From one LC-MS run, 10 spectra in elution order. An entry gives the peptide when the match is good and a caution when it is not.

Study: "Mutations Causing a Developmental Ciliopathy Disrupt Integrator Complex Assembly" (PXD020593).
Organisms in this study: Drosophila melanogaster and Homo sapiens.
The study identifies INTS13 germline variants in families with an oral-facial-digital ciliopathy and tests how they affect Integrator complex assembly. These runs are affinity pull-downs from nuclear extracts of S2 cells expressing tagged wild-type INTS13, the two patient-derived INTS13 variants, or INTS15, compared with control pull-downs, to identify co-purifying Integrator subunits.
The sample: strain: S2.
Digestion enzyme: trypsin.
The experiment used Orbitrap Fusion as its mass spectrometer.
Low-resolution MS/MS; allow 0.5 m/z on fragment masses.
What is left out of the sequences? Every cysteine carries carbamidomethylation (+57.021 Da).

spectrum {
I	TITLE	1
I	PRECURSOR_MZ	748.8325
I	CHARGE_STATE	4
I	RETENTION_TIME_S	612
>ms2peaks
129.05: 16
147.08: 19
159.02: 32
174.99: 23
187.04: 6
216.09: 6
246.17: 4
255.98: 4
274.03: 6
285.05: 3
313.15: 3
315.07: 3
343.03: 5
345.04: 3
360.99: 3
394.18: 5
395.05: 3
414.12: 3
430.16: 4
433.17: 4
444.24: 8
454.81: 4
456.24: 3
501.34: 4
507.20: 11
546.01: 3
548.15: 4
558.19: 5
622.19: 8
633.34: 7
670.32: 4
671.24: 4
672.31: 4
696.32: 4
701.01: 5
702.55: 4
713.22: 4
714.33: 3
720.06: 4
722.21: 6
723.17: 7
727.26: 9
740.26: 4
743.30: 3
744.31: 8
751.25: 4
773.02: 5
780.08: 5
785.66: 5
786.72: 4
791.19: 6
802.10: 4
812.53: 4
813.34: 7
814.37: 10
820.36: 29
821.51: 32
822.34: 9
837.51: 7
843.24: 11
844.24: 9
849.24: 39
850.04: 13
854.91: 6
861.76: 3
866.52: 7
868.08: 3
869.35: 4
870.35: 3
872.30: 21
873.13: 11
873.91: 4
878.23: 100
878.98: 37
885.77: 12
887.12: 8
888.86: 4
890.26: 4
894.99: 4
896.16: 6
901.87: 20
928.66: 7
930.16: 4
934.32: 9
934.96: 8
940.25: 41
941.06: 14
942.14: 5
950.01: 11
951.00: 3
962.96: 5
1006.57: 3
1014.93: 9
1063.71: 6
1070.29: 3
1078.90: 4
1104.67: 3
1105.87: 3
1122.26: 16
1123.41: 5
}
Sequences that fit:
1) SSN[Deamidated]ASSSQSQEEKPTSQLNNHQDASSSR | 85%
Calculated mass: 2991.3038 Da
Measured neutral mass: 2991.301 Da
Order not fixed by the main ion series: S1-N3, S6-Q10, P14-D23, A24-R28
Fragment matches:
| m/z | ion |
|---|---|
| 507.20 | y5 |
| 821.51 | y15^2 |
| 885.77 | y16^2 |
| 950.01 | y17^2 |
| 1014.93 | y18^2 |
| 849.24 | y23^3 |
| 878.23 | y24^3 |
| 901.87 | y25^3 |
| 360.99 | b4 |
| 869.35 | y8-H2O |
| 147.08 | a2 |
| 174.99 | y1 or b2 |
| 820.36 | y22^3 or b9-NH3 |
| 940.25 | y26^3 or b27^3 |
| 1122.26 | y20^2 or b21^2 |

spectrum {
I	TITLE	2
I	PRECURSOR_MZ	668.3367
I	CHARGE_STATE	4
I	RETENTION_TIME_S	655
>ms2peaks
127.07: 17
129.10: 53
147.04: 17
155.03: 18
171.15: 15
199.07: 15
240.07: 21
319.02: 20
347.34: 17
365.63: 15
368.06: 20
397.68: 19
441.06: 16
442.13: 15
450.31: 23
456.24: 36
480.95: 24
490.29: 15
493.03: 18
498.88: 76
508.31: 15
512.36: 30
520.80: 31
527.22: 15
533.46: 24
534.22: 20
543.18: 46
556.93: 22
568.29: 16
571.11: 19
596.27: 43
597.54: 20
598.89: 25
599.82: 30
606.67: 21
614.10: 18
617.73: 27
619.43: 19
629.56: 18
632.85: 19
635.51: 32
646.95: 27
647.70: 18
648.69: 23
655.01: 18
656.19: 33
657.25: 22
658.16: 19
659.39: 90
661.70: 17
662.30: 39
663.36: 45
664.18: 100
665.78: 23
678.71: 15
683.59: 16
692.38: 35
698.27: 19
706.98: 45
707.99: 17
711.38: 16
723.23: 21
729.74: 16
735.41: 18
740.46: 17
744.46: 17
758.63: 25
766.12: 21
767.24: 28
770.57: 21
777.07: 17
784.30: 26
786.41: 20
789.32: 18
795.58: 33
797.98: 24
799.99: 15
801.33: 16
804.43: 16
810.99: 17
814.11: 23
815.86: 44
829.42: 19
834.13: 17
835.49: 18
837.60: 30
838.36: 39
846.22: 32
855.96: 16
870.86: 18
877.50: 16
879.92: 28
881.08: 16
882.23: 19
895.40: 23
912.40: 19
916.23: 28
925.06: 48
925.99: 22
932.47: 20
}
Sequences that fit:
1) RVVLKPTSN[Deamidated]GSSSSGGDQQQLSHSGR | 90%
Calculated mass: 2669.3117 Da
Measured neutral mass: 2669.318 Da
Order not fixed by the main ion series: R1-K5, T7-N9, G10-S13, S14-G15, G16-D17, S24-R26
Fragment matches:
| m/z | ion |
|---|---|
| 319.02 | y3 |
| 456.24 | y4 |
| 543.18 | y5 |
| 656.19 | y6 |
| 784.30 | y7 |
| 912.40 | y8 |
| 520.80 | y9^2 |
| 678.71 | y13^2 |
| 838.36 | y17^2 |
| 596.27 | b5 |
| 347.34 | b6^2 |
| 498.88 | b9^2 |
| 729.74 | b15^2 |
| 815.86 | b17^2 |
| 879.92 | b18^2 |
| 129.10 | a1 |
| 692.38 | y21^3 or b14-H2O^2 |
| 895.40 | y18^2 or y8-NH3 |

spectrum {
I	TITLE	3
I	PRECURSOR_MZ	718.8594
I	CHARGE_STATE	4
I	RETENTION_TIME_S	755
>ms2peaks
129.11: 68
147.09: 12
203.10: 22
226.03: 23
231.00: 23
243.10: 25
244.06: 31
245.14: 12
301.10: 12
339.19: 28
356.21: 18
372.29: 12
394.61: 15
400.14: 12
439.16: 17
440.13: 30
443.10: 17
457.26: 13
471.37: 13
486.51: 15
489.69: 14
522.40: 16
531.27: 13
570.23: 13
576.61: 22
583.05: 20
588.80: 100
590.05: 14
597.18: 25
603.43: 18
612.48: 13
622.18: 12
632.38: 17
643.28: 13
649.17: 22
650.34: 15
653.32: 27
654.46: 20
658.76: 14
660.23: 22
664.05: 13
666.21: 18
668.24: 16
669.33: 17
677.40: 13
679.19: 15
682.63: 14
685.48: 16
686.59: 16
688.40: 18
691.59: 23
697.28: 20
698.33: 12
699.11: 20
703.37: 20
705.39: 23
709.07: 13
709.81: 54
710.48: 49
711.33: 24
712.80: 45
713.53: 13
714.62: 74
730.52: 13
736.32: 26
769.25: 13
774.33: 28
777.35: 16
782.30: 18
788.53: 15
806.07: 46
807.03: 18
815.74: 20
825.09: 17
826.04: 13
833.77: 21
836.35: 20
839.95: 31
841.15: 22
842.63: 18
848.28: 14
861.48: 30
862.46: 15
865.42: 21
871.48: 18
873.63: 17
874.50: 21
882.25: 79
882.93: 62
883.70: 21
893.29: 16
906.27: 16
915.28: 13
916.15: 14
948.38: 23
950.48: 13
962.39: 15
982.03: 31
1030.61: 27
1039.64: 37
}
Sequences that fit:
1) QNLTPLKN[Deamidated]GAAPGSVHSNHSSPSSTASPK | 95%
Calculated mass: 2871.4111 Da
Measured neutral mass: 2871.408 Da
Order not fixed by the main ion series: Q1-N2, P5-K7, G9-A11, P12-V15, H16-H19, S23-S27
Fragment matches:
| m/z | ion |
|---|---|
| 147.09 | y1 |
| 244.06 | y2 |
| 677.40 | y7 |
| 774.33 | y8 |
| 861.48 | y9 |
| 948.38 | y10 |
| 712.80 | y14^2 |
| 882.25 | y18^2 |
| 588.80 | y18^3 |
| 982.03 | y21^2 |
| 1039.64 | y22^2 |
| 839.95 | y26^3 |
| 243.10 | b2 |
| 356.21 | b3 |
| 457.26 | b4 |
| 129.11 | y1-H2O |
| 439.16 | b4-H2O |
| 226.03 | b2-NH3 or y2-H2O |
| 714.62 | precursor-H2O^4 |
| 862.46 | y9 iso1 |

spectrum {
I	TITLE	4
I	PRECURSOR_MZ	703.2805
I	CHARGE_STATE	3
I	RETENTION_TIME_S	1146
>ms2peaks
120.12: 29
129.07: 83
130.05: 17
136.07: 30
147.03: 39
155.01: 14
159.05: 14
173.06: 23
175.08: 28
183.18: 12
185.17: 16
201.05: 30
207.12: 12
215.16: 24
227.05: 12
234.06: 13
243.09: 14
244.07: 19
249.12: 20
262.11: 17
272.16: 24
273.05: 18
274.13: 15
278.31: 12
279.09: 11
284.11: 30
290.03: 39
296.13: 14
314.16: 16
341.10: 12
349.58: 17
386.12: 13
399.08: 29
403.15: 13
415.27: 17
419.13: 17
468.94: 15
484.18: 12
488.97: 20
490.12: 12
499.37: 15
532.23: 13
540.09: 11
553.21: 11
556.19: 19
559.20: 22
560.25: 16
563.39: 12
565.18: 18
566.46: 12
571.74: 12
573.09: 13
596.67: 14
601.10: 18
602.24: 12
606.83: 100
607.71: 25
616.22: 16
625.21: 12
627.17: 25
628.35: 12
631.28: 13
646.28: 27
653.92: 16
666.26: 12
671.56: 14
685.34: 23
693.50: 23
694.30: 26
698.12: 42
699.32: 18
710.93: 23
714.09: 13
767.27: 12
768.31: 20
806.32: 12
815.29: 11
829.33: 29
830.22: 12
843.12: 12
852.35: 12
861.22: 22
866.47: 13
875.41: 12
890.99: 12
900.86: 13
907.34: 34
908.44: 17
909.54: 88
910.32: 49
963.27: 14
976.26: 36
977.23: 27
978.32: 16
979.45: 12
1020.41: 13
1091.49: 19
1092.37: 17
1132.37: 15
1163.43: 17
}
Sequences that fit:
1) ECPGEN[Deamidated]CGAGVFMAAHEDR | 90%
Calculated mass: 2106.8194 Da
Measured neutral mass: 2106.820 Da
Order not fixed by the main ion series: E1-C2, G4-E5, C7-F12, E17-D18
Fragment matches:
| m/z | ion |
|---|---|
| 175.08 | y1 |
| 419.13 | y3 |
| 556.19 | y4 |
| 627.17 | y5 |
| 698.12 | y6 |
| 829.33 | y7 |
| 710.93 | y13^2 |
| 861.22 | y16^2 |
| 606.83 | y17^3 |
| 573.09 | b5 |
| 290.03 | y2 or b2 |
| 631.28 | b12-H2O^2 or y12^2 |
| 909.54 | b17^2 or y17^2 |
| 976.26 | b9 or y8 |
| 1132.37 | b11 or y10 |
| 120.12 | immonium F |
| 628.35 | y5 iso1 |

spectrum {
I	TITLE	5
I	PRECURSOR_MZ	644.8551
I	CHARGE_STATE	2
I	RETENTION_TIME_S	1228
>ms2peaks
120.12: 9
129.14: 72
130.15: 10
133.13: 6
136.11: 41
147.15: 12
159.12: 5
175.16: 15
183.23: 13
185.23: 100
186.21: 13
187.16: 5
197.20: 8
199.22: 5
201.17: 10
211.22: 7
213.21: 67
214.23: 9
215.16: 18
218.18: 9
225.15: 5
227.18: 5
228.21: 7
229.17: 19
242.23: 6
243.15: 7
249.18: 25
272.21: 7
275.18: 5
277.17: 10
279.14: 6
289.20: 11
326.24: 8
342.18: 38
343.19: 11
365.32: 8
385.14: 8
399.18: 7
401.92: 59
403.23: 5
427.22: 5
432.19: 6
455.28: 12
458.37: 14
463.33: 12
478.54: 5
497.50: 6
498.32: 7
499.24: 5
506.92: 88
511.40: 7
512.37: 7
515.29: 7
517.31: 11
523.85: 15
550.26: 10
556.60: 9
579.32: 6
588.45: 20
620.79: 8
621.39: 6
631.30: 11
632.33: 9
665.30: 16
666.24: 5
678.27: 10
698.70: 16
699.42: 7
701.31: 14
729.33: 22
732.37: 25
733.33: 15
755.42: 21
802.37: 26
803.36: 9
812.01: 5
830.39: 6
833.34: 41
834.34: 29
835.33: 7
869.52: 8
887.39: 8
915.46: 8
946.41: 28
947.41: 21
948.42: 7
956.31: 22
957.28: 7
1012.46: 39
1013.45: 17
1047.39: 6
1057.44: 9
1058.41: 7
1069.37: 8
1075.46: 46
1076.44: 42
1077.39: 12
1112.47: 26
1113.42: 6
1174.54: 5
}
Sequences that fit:
1) IVELTTN[Deamidated]DLAAK | 95%
Calculated mass: 1287.6922 Da
Measured neutral mass: 1287.696 Da
Order not fixed by the main ion series: T6-N7
Fragment matches:
| m/z | ion |
|---|---|
| 147.15 | y1 |
| 218.18 | y2 |
| 289.20 | y3 |
| 517.31 | y5 |
| 733.33 | y7 |
| 834.34 | y8 |
| 947.41 | y9 |
| 1076.44 | y10 |
| 588.45 | y11^2 |
| 213.21 | b2 |
| 342.18 | b3 |
| 455.28 | b4 |
| 887.39 | b8 |
| 129.14 | y1-H2O |
| 385.14 | y4-NH3 |
| 185.23 | a2 |
| 427.22 | a4 |
| 835.33 | y8 iso1 |
| 948.42 | y9 iso1 |
| 1077.39 | y10 iso1 |

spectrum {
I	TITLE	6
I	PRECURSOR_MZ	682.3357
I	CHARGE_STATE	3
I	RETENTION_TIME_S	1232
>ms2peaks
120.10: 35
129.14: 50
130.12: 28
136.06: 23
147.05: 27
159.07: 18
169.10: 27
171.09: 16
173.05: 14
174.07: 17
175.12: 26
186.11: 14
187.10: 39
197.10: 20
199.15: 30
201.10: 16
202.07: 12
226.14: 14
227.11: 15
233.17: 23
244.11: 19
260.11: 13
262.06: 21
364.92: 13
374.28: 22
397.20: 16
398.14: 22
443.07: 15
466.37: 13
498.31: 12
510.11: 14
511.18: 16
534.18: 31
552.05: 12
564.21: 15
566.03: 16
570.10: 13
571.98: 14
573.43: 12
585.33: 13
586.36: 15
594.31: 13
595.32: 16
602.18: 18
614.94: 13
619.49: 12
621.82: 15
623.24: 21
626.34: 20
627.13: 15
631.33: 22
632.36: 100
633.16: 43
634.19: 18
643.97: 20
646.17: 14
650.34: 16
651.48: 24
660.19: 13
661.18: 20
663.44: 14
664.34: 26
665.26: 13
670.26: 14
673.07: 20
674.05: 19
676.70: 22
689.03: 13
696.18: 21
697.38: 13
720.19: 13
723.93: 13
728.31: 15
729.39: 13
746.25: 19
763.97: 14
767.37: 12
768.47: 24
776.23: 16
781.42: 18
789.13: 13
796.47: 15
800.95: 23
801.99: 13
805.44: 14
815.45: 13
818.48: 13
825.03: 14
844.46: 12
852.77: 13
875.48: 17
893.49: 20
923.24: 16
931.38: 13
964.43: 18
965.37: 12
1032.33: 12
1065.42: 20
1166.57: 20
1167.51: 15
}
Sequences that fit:
1) CVHIWSTQ[Deamidated]TGQLVHSYK | 35%
Measured neutral mass: 2043.985 Da
Fragment matches:
| m/z | ion |
|---|---|
| 147.05 | y1 |
| 534.18 | y4 |
| 746.25 | y6 |
| 931.38 | y8 |
| 466.37 | y8^2 |
| 1032.33 | y9 |
| 768.47 | y13^2 |
| 893.49 | y15^2 |
| 260.11 | b2 |
| 510.11 | b4 |
| 696.18 | b5 |
| 586.36 | b10^2 |
| 650.34 | b11^2 |
| 129.14 | y1-H2O |
| 199.15 | b3^2 or y3^2 |
| 397.20 | y3 or b3 |
| 825.03 | y14^2 or b14^2 |
| 136.06 | immonium Y |
| 159.07 | immonium W |
| 697.38 | b5 iso1 |

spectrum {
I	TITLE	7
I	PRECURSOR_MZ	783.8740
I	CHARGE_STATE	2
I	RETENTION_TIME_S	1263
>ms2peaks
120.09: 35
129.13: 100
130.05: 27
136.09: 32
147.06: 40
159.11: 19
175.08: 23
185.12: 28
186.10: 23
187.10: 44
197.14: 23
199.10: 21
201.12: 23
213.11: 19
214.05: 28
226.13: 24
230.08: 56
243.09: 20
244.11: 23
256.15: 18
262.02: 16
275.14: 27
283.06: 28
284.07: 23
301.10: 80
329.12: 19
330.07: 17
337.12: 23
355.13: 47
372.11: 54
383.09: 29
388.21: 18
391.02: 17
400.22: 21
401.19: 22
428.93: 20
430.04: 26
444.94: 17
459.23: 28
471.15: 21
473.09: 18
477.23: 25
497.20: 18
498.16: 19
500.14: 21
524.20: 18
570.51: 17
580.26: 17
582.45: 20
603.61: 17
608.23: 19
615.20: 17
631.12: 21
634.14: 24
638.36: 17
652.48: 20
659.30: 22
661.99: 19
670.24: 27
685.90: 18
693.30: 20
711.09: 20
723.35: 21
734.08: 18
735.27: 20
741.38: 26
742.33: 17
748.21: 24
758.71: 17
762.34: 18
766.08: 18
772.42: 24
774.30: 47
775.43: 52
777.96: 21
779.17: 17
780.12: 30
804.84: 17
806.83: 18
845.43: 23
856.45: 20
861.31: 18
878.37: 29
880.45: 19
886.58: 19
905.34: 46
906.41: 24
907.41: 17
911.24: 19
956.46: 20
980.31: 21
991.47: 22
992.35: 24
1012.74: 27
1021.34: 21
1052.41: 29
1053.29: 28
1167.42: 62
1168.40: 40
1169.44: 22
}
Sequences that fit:
1) AN[Deamidated]NVDFMDAEALKK | 85%
2) ANN[Deamidated]VDFMDAEALKK | 10%
Localization is not certain.
Calculated mass: 1565.7396 Da
Measured neutral mass: 1565.733 Da
Order not fixed by the main ion series: A9-E10
Fragment matches (top candidate):
| m/z | ion |
|---|---|
| 147.06 | y1 |
| 275.14 | y2 |
| 388.21 | y3 |
| 459.23 | y4 |
| 659.30 | y6 |
| 774.30 | y7 |
| 905.34 | y8 |
| 1052.41 | y9 |
| 1167.42 | y10 |
| 748.21 | y13^2 |
| 187.10 | b2 |
| 301.10 | b3 |
| 400.22 | b4 |
| 283.06 | b3-H2O |
| 383.09 | b4-NH3 |
| 498.16 | b5-NH3 |
| 372.11 | a4 |
| 634.14 | a6 |
| 120.09 | immonium F |
| 906.41 | y8 iso1 |
| 1168.40 | y10 iso1 |

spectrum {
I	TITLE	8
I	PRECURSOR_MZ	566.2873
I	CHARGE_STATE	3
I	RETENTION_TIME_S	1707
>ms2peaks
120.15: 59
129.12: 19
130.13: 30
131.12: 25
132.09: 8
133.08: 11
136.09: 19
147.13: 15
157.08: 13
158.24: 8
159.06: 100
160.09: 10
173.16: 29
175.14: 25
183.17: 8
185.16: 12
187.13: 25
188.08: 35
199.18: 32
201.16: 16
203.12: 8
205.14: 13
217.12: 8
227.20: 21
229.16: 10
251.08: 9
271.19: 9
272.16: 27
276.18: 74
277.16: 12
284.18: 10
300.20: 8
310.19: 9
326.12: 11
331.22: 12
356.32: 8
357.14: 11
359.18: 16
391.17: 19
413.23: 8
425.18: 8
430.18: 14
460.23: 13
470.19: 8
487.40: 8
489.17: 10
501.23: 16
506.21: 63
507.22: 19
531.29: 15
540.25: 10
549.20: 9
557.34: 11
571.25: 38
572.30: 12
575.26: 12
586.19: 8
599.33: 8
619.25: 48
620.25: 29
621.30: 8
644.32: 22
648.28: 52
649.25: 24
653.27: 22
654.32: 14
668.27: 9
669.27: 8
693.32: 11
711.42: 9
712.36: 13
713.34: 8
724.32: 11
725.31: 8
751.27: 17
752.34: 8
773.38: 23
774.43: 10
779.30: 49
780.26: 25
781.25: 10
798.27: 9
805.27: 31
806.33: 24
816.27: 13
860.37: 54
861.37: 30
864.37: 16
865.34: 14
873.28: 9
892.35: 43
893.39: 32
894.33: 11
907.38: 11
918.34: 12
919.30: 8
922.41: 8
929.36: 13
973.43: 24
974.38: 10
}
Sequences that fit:
1) RATTAFMLWLN[Deamidated]DTR | 98%
Calculated mass: 1695.8403 Da
Measured neutral mass: 1695.840 Da
Order not fixed by the main ion series: R1-T4
Fragment matches:
| m/z | ion |
|---|---|
| 175.14 | y1 |
| 276.18 | y2 |
| 391.17 | y3 |
| 506.21 | y4 |
| 619.25 | y5 |
| 805.27 | y6 |
| 918.34 | y7 |
| 430.18 | b4 |
| 501.23 | b5 |
| 648.28 | b6 |
| 779.30 | b7 |
| 892.35 | b8 |
| 711.42 | b12^2 |
| 157.08 | y1-H2O |
| 129.12 | a1 |
| 120.15 | immonium F |
| 159.06 | immonium W |
| 507.22 | y4 iso1 |
| 649.25 | b6 iso1 |
| 780.26 | b7 iso1 |
| 919.30 | y7 iso1 |

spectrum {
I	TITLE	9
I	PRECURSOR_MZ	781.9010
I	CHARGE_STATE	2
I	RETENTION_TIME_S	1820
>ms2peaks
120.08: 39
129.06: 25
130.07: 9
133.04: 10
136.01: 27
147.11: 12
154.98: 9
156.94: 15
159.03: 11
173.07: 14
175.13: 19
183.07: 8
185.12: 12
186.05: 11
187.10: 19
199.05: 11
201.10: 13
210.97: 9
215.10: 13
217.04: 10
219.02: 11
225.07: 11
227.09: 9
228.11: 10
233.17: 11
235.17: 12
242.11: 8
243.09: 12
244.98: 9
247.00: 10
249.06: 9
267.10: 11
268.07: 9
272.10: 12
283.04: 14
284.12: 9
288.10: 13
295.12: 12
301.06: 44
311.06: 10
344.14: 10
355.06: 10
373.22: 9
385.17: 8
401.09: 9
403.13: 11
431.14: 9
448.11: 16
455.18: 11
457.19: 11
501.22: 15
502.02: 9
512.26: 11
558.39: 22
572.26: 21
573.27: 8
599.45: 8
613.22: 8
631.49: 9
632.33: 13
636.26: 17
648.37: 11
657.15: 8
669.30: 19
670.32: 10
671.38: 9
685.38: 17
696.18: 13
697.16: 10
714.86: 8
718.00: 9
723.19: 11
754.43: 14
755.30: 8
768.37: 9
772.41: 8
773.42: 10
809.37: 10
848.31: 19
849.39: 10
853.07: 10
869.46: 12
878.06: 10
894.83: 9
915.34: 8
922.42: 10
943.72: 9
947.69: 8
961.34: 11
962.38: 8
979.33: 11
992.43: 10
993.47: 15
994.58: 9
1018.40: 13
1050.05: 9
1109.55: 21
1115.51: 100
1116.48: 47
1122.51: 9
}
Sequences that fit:
1) N[Deamidated]GQFPGLYIATGPAR | 95%
Calculated mass: 1561.7889 Da
Measured neutral mass: 1561.787 Da
Order not fixed by the main ion series: N1-G2, P5-Y8, T11-A14
Fragment matches:
| m/z | ion |
|---|---|
| 175.13 | y1 |
| 501.22 | y5 |
| 572.26 | y6 |
| 685.38 | y7 |
| 1115.51 | y11 |
| 558.39 | y11^2 |
| 173.07 | b2 |
| 301.06 | b3 |
| 448.11 | b4 |
| 228.11 | y2-H2O |
| 154.98 | b2-H2O |
| 283.04 | b3-H2O |
| 431.14 | b4-NH3 |
| 120.08 | immonium F |
| 136.01 | immonium Y |
| 573.27 | y6 iso1 |
| 1116.48 | y11 iso1 |

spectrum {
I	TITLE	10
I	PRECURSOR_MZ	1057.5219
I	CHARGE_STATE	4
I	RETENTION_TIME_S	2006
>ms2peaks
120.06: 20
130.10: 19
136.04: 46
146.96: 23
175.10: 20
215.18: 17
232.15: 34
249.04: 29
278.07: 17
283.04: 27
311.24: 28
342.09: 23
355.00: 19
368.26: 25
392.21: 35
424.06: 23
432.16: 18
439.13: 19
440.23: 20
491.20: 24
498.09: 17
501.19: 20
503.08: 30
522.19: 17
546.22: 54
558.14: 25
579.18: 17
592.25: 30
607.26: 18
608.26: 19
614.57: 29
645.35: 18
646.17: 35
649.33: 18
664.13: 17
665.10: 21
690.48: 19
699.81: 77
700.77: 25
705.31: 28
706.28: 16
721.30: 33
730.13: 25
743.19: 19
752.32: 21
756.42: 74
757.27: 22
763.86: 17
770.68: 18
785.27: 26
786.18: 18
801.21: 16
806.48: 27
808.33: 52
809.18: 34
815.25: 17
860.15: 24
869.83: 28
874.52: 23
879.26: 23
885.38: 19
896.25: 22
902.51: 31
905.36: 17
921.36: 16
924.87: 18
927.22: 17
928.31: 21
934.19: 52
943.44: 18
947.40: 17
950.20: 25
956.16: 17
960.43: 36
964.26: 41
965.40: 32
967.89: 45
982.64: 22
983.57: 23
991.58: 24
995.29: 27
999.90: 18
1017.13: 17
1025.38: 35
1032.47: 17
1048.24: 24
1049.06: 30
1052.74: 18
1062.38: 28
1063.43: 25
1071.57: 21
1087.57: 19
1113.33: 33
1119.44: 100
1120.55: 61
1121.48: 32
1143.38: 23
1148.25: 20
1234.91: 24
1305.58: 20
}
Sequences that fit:
1) HTQGAIIPHCIVALPNSN[Deamidated]GMQLLLCYDNEGVYVNTVGR with an M+2 precursor | 70%
2) HTQGAIIPHCIVALPNSNGMQLLLCYDN[Deamidated]EGVYVNTVGR with an M+2 precursor | 10%
3) HTQGAIIPHCIVALPN[Deamidated]SNGMQLLLCYDNEGVYVNTVGR with an M+2 precursor | 5%
Measured neutral mass: 4226.058 Da (M+2 peak)
Fragment matches (top candidate):
| m/z | ion |
|---|---|
| 175.10 | y1 |
| 232.15 | y2 |
| 432.16 | y4 |
| 546.22 | y5 |
| 645.35 | y6 |
| 808.33 | y7 |
| 964.26 | y9 |
| 120.06 | b2^2 |
| 424.06 | b4 |
| 608.26 | b6 |
| 721.30 | b7 |
| 699.81 | b13^2 |
| 756.42 | b14^2 |
| 905.36 | b17^2 |
| 991.58 | b19^2 |
| 947.40 | y9-NH3 |
| 1052.74 | precursor-H2O^4 |
| 136.04 | immonium Y |
| 809.18 | y7 iso1 |
| 965.40 | y9 iso1 |